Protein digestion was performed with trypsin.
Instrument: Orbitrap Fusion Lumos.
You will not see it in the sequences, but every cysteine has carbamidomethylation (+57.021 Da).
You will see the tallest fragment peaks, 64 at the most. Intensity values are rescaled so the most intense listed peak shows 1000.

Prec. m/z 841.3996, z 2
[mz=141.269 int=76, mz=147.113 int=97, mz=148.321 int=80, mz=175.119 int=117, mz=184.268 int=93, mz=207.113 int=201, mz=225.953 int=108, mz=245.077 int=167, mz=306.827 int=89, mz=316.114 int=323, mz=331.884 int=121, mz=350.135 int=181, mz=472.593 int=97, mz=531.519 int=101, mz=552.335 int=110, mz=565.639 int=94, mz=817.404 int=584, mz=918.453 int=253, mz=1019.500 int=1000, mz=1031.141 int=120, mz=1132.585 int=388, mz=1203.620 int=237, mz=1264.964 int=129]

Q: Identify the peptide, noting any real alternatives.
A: AYDEAITTPTEESVR
Reliability: 99%

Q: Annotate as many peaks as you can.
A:
175.119 → y(1)
207.113 → a(2)
245.077 → int DE
316.114 → int DEA
350.135 → b(3)
817.404 → y(7)
918.453 → y(8)
1019.500 → y(9)
1132.585 → y(10)
1203.620 → y(11)

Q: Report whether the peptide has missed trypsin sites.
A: There are none.